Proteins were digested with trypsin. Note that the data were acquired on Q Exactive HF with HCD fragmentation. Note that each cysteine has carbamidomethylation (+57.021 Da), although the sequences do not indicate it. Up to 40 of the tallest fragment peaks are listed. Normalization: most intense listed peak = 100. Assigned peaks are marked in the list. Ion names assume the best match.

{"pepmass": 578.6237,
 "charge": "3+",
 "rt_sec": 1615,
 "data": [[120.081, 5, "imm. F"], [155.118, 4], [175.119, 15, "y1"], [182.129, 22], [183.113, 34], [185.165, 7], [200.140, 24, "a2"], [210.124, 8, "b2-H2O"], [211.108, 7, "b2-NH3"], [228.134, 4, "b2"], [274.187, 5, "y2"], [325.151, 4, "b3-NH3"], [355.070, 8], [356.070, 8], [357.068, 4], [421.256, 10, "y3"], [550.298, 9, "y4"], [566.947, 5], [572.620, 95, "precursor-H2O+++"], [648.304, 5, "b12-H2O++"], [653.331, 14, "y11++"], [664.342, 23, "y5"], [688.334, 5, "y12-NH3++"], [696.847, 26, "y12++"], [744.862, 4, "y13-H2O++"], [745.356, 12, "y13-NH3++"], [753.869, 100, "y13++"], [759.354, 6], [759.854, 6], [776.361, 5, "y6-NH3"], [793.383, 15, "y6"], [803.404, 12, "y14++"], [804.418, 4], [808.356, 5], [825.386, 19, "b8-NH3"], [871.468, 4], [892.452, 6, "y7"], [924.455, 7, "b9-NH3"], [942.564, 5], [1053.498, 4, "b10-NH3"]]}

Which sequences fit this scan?
QVNSGRAEVENEFVR [almost certain]

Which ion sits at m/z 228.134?
The peak at m/z 228.134 is assigned to b2, which represents the first 2 residues (QV), charge 1+.